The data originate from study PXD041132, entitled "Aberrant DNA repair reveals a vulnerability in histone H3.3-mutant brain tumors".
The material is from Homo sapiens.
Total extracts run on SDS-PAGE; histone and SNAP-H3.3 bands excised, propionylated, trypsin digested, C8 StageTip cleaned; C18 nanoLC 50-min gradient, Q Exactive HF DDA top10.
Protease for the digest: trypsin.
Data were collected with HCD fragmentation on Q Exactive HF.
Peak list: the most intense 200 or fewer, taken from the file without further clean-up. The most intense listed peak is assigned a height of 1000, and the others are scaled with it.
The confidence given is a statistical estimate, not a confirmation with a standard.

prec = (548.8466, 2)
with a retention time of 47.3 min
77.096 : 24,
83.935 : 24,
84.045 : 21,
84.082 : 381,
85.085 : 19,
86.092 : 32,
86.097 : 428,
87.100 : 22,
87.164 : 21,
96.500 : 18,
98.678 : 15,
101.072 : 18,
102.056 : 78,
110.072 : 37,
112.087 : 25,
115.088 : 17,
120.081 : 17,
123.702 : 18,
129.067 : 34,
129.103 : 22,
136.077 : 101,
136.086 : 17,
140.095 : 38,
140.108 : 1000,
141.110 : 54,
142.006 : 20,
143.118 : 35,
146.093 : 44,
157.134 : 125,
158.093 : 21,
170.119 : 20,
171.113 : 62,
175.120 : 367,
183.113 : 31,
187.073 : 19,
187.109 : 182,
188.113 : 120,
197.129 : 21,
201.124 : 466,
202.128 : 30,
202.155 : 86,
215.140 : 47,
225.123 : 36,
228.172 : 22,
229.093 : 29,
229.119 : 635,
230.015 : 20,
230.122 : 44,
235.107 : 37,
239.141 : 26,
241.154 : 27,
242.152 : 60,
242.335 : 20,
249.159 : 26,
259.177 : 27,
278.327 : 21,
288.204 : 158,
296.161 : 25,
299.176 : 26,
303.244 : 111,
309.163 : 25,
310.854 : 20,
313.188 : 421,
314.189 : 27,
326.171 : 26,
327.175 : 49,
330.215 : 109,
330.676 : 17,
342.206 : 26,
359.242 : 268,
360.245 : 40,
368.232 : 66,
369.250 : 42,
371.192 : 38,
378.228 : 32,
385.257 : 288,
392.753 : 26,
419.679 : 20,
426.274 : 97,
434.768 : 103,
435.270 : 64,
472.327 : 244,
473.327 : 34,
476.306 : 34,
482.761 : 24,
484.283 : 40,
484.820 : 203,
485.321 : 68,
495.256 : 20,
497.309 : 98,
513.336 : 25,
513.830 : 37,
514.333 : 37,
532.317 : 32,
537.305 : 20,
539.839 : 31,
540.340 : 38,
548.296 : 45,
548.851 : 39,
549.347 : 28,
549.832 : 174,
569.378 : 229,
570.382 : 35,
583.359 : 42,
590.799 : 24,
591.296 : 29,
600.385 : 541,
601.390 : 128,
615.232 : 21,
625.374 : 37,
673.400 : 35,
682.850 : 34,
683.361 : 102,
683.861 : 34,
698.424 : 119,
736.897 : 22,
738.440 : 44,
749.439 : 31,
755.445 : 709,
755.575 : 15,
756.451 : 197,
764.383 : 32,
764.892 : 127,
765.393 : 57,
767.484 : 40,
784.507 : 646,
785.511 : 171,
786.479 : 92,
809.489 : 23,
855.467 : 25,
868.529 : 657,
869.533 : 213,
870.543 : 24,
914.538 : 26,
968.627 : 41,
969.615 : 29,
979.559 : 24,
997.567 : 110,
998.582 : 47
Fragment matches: 784.507 -> y_6; 600.385 -> y_5; 86.097 -> immonium L/I; 313.188 -> b_3; 175.120 -> y_1; 359.242 -> y_3; 472.327 -> y_4; 484.820 -> y_7++; 785.511 -> y_6 M+1; 288.204 -> y_2; 601.390 -> y_5 M+1; 497.309 -> b_4; 426.274 -> int GK(prop)K(prop); 485.321 -> y_7++ M+1; 583.359 -> y_5-NH3; 968.627 -> y_7; 767.484 -> y_6-NH3; 360.245 -> y_3 M+1; 548.851 -> precursor++; 540.340 -> precursor-NH3++; 625.374 -> b_5; 476.306 -> y_7-NH3++; 129.067 -> b_2; 473.327 -> y_4 M+1; 539.839 -> precursor-H2O++; 314.189 -> b_3 M+1; 392.753 -> y_6++; 249.159 -> b_4++; 112.087 -> immonium R-NH3; 296.161 -> b_3-NH3; 513.336 -> y_8++; 809.489 -> b_7; 87.100 -> immonium L/I M+1; 158.093 -> y_1-NH3; 84.045 -> immonium Q-NH3; 101.072 -> a_2
Best hit: AGK(prop)K(prop)QLALR
Chance of being right: 0.90
Modifications: propionylation on K3 and propionylation on K4; Formula: C49H89N15O13; Calculated monoisotopic mass: 1095.6764 Da; Error: +2.0 ppm; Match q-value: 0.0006; Neutral mass: 1095.679 Da; Order not shown by the fragments: none